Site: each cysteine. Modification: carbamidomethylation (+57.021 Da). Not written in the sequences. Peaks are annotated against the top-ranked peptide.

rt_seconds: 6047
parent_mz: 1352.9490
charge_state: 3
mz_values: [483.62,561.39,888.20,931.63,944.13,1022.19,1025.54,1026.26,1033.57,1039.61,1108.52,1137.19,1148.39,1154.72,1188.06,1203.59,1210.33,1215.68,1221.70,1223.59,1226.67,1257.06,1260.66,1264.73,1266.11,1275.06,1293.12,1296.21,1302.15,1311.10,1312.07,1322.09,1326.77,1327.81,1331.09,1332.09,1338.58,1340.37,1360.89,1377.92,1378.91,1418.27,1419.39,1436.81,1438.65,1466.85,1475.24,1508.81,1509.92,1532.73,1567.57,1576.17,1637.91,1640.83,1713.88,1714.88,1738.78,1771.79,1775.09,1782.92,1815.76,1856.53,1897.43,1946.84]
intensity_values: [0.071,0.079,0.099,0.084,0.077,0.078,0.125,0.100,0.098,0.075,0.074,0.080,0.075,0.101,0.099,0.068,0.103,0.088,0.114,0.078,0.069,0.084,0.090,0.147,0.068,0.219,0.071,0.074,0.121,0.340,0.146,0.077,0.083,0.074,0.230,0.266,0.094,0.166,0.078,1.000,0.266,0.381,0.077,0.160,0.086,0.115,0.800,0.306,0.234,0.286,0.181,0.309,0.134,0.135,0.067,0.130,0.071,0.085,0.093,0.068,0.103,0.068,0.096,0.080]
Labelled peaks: {"y5": 561.39, "y11": 1223.59, "y13 +PG": 1377.92, "y14 +M": 1508.81, "y15 +E": 1637.91, "y16 +H": 1775.09, "y16^2+": 888.20, "y18^2+ +YQ": 1033.57, "y20^2+ +EI": 1154.72, "y23^2+ +PN[+0.9840]T": 1311.10, "y26^2+ +IKS": 1475.24, "y27^2+ +D": 1532.73, "y28^2+ +S": 1576.17, "y29^2+ +E": 1640.83, "y31^2+ +DF": 1771.79, "y32^2+ +S": 1815.76, "b9": 1108.52, "b10 +I": 1221.70, "b12 +KS": 1436.81, "b32^2+": 1856.53, "y13-NH3": 1360.89, "y28-H2O^2+": 1567.57, "b10-H2O": 1203.59, "b21-H2O^2+": 1266.11, "y13 isotope": 1378.91, "y14 isotope": 1509.92}
Interpretation: TYYSDFESDIKSPN[+0.9840]TEIYQHEMPGGQYSNLSQQAK
Chance of being right: 0.70
Next best: TYYSDFESDIKSPNTEIYQ[+0.9840]HEMPGGQYSNLSQQAK [0.10]
Observed mass: 4055.825 Da

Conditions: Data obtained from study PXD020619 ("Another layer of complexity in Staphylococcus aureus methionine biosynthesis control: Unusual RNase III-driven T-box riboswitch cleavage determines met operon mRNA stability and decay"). The sample is from Staphylococcus aureus subsp. aureus str. Newman. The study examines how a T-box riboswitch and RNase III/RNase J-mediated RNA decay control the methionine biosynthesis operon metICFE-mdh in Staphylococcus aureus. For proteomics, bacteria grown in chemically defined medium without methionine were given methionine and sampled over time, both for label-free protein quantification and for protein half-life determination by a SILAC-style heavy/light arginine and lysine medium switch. The protease used was trypsin. Ions fragmented via CID. Fragment masses are of low resolution, good to about 0.5 m/z.